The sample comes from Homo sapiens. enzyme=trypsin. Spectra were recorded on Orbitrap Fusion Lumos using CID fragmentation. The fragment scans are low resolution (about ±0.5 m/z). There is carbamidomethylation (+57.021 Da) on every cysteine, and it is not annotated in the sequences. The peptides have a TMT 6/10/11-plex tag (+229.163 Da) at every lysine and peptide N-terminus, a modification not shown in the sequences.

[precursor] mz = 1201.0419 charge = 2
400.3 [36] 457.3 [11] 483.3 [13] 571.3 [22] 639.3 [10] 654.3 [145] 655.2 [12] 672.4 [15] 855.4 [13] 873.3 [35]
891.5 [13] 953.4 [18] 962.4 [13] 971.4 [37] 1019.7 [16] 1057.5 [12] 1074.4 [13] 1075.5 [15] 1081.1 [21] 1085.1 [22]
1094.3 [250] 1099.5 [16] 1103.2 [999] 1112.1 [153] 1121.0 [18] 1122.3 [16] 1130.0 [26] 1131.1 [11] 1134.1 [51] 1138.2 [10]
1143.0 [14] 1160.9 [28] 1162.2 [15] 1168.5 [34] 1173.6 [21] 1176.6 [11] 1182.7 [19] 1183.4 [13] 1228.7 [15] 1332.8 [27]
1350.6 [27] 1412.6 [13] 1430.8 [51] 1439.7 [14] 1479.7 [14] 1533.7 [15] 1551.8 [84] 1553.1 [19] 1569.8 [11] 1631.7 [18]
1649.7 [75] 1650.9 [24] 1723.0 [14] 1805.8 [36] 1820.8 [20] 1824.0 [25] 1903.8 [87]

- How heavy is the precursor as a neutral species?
  By the relation M = (m/z − 1.00728) × 2, M is 2400.069 Da.

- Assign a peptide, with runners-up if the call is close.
  GGLNT[+79.9663]PLHESDFSGVT[+79.9663]PQR
Estimated probability: 0.99
Alternatives: -

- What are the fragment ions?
    654.3 b5-H3PO4
  1903.8 b16-H3PO4
  1551.8 y14-H3PO4
  1649.7 y14
  1430.8 b11
  971.4 y8
  400.3 y3
  873.3 y8-H3PO4
  1332.8 b11-H3PO4
  1650.9 y14 M+1
  571.3 b4
  1173.6 y10
  1075.5 y10-H3PO4
  1723.0 b15-H3PO4
  1479.7 b12-H3PO4
  483.3 y4-H3PO4
  655.2 b5-H3PO4 M+1
  639.3 y6-H3PO4

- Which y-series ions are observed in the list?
  y3, y8, y10 and y14.

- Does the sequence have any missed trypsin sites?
  There are none.